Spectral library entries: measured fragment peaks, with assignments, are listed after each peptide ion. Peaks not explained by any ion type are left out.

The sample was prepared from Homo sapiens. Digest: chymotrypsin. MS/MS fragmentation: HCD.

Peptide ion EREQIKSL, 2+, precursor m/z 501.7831
Ion at 101.071, int. 2 imm. Q
Ion at 102.055, int. 1 a1
Ion at 132.102, int. 12 y1
Ion at 198.124, int. 2 int(KS-H2O)
Ion at 201.124, int. 14 y2-H2O
Ion at 216.135, int. 2 int(KS)
Ion at 219.135, int. 47 y2
Ion at 242.187, int. 4 int(IK)
Ion at 258.109, int. 1 int(EQ)
Ion at 263.125, int. 1 b4-H2O²⁺
Ion at 269.125, int. 3 b2-NH3
Ion at 272.130, int. 3 b4²⁺
Ion at 286.152, int. 4 b2
Ion at 329.219, int. 3 y3-H2O
Ion at 330.203, int. 1 y3-NH3
Ion at 347.230, int. 17 y3
Ion at 383.715, int. 1 b6-H2O²⁺
Ion at 387.200, int. 1 a3
Ion at 392.721, int. 4 b6²⁺
Ion at 397.184, int. 2 b3-H2O
Ion at 398.168, int. 1 b3-NH3
Ion at 414.211, int. 2 int(REQ)
Ion at 415.195, int. 5 b3
Ion at 427.232, int. 23 b7-H2O²⁺
Ion at 436.237, int. 61 b7²⁺
Ion at 437.263, int. 5 y7²⁺
Ion at 460.315, int. 2 y4
Ion at 492.779, int. 21 precursor-H2O²⁺
Ion at 515.259, int. 4 a4
Ion at 525.243, int. 3 b4-H2O
Ion at 526.227, int. 3 b4-NH3
Ion at 527.296, int. 2 int(REQI)
Ion at 543.254, int. 41 b4
Ion at 628.343, int. 61 a5
Ion at 638.327, int. 10 b5-H2O
Ion at 639.313, int. 5 b5-NH3
Ion at 656.338, int. 100 b5
Ion at 766.422, int. 7 b6-H2O
Ion at 784.433, int. 81 b6
Ion at 853.454, int. 2 b7-H2O
Ion at 871.465, int. 3 b7
Confidence: 99%